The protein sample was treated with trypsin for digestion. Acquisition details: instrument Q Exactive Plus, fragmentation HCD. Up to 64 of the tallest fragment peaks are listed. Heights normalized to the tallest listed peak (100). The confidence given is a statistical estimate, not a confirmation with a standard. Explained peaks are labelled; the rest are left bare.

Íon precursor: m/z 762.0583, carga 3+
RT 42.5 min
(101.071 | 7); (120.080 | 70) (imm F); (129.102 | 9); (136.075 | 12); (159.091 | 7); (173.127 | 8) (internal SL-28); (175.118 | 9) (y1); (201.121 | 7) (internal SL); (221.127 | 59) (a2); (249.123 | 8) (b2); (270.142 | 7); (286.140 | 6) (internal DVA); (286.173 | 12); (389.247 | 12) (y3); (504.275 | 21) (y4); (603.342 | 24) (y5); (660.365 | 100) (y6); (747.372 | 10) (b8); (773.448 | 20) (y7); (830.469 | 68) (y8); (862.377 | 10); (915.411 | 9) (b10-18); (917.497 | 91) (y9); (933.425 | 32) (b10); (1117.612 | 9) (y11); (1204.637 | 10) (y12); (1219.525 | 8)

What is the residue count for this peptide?
A total of 23 residues.

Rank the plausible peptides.
TFGGDVAVDAFSSLSGIGVDTLR 90%

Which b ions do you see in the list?
b2, b8 and b10.

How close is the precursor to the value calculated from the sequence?
The calculated m/z is 762.0534, so the error is +6.5 ppm.

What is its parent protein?
Probable GTP-binding protein EngB (engB, Q9KVN0), residues 169 to 191.

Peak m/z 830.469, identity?
The peak at m/z 830.469 is the ion y8, which here means the last 8 residues (GIGVDTLR), charge 1+.